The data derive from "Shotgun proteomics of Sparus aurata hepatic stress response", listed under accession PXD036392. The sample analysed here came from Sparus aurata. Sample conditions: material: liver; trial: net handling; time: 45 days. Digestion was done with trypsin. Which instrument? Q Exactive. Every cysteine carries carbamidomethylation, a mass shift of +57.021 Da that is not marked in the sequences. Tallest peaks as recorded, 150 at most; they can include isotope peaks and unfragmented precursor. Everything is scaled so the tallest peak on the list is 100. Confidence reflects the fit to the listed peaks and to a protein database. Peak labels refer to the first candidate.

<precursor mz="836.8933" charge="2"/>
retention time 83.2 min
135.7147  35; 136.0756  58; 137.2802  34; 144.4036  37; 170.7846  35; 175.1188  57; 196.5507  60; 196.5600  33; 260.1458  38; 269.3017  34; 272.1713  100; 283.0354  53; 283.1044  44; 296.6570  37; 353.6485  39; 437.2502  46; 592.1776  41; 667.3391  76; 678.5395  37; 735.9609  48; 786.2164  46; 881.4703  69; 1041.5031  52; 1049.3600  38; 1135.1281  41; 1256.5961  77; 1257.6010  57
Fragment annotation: y1 (175.12); y3 (437.25); y5 (667.34); y7 (881.47); y8 (1041.50); y10 (1256.60); Imm-Y (136.08); y10 M+1 (1257.60)
Proposed peptide: ESSLSQCTLTEYVR, probability 0.90
Modifications: only the fixed ones
Molecular formula: C69H113N19O27S
Precursor mass error: -3.2 ppm
Residues the ladder does not order: E1-L4, S5-Q6, T8-L9, T10-E11, Y12-V13